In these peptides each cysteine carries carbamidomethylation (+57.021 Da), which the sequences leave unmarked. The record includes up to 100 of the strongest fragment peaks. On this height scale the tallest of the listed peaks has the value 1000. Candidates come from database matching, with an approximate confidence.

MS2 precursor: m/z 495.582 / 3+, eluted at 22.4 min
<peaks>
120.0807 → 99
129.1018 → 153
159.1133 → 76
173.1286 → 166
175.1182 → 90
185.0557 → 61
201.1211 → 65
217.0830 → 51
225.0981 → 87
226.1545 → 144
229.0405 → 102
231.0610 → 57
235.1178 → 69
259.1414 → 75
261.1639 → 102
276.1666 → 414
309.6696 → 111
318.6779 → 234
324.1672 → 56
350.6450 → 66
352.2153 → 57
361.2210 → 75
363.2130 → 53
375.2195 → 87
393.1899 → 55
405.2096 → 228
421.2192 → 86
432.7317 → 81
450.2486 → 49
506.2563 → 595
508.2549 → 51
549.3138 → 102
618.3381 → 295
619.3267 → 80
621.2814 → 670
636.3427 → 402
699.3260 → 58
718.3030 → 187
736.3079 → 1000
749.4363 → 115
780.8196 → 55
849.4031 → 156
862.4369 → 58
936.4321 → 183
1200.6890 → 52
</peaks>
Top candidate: KPHSVSLN(+0.98)DTETR
Reliability: 0.99
Competing matches: none found
Elemental formula: C61H101N19O24
Calculated monoisotopic mass: 1483.7267 Da
Share of listed intensity explained: 84%
Protein match: Vesicle-associated membrane protein-associated protein A (VAPA, Q9P0L0)
Protein positions: 161-173
Stretches of unproven order: K1-P2
Peak assignments:
- y1, 175.1182
- y2, 276.1666
- y3, 405.2096
- y4, 506.2563
- y5, 621.2814
- y6, 736.3079
- y7, 849.4031
- y8, 936.4321
- b2, 226.1545
- b3, 363.2130
- b4, 450.2486
- b5, 549.3138
- b6, 636.3427
- b6++, 318.6779
- b7, 749.4363
- b7++, 375.2195
- b8++, 432.7317
- y2-NH3, 259.1414
- y6-H2O, 718.3030
- b6-H2O, 618.3381
- b6-NH3, 619.3267
- b6-H2O++, 309.6696
- int SL-CO, 173.1286
- int SL, 201.1211
- int DT, 217.0830
- int HS, 225.0981
- int N(+0.98)D, 231.0610
- int PH, 235.1178
- int HSV, 324.1672
- int PHSV, 421.2192

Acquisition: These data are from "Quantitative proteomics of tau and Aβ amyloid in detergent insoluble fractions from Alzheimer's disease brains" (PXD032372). Species of origin: Homo sapiens. The sample: material: frontal cortex; clinical group: Alzheimer's disease. The digestion used Lys-N. Acquisition: HCD on Orbitrap Eclipse.